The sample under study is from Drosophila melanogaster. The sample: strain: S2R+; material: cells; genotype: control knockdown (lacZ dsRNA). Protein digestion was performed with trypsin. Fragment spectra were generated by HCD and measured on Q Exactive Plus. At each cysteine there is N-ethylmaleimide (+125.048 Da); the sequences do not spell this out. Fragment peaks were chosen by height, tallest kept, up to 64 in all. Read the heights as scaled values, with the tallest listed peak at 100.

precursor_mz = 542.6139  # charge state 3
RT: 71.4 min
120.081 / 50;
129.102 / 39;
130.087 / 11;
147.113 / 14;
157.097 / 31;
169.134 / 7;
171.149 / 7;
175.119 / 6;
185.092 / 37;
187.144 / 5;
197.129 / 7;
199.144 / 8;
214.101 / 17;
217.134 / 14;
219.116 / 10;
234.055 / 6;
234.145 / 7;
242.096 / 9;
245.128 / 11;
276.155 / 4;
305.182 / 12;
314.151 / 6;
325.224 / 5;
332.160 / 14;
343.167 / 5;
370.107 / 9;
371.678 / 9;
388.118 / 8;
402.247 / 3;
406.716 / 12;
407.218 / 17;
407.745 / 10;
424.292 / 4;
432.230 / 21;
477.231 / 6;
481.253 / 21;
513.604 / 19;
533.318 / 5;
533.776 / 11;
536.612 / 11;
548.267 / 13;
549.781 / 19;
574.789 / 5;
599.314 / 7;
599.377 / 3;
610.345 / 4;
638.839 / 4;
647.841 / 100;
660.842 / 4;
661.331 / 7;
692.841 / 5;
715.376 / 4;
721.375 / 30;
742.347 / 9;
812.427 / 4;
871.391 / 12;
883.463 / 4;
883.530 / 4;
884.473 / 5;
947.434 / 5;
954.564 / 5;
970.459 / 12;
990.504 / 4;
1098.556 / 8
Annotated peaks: 147.113 (y1) | 234.145 (y2) | 305.182 (y3) | 477.231 (y5) | 548.267 (y6) | 343.167 (y7²⁺) | 742.347 (y8) | 371.678 (y8²⁺) | 871.391 (y9) | 970.459 (y10) | 1098.556 (y11) | 549.781 (y11²⁺) | 599.314 (y12²⁺) | 647.841 (y13²⁺) | 432.230 (y13³⁺) | 721.375 (y14²⁺) | 481.253 (y14³⁺) | 513.604 (y15³⁺) | 185.092 (b2) | 332.160 (b3) | 661.331 (b13²⁺) | 129.102 (y1-H2O) | 130.087 (y1-NH3) | 638.839 (y13-H2O²⁺) | 314.151 (b3-H2O) | 157.097 (a2) | 536.612 (precursor-H2O³⁺) | 169.134 (int PV-CO) | 197.129 (int PV) | 217.134 (int PF-CO) | 245.128 (int PF) | 325.224 (int PVK) | 424.292 (int PVKV) | 120.081 (Imm-F)
Proposed peptide: SPFPVKVEGHAGDASK, probability 0.99
Modified residues: none
Backbone bonds with an ion: 14 of 15
Protein match: Filamin-A (cher, Q9VEN1)
Protein positions: 341-356
Observed mass: 1624.820 Da